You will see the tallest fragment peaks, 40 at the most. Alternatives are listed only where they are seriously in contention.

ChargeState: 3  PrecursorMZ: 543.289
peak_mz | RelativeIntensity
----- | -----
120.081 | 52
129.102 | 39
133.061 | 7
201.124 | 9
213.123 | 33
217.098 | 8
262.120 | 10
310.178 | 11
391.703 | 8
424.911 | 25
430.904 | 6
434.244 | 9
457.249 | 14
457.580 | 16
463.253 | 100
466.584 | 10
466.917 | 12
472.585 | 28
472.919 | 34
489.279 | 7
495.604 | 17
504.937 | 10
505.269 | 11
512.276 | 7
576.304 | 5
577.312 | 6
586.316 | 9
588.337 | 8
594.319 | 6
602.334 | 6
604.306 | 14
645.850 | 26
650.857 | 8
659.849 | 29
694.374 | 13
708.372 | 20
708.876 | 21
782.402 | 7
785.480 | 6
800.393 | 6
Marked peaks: y2 at 213.123; y3 at 310.178; y4 at 457.249; b7 at 800.393; b10²⁺ at 586.316; b11²⁺ at 659.849; b12²⁺ at 708.372; b10-H2O²⁺ at 577.312; a2 at 201.124; immonium F at 120.081; b12²⁺ M+1 at 708.876
Proposed sequence: DIRTGQEKRSFPPP, highly likely
Explained intensity: 31%
Bonds covered: 4 of 13
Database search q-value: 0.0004
Protein match: Eukaryotic translation initiation factor 3 subunit B (LOC113494682, A0A7E5VL21)
Protein's organism: Trichoplusia ni
Stretches of unproven order: D1-E7, K8-S10

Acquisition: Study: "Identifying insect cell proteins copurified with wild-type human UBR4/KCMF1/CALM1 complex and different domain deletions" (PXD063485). Origin (species): Trichoplusia ni. Conditions of this sample: strain: High Five cells; material: purified recombinant human UBR4/KCMF1/CALM1 complex with copurified insect proteins; extract: HisTrap affinity and size-exclusion purification. Cleavage enzyme: Asp-N. The instrument was Orbitrap Exploris 480, and the fragmentation method was HCD.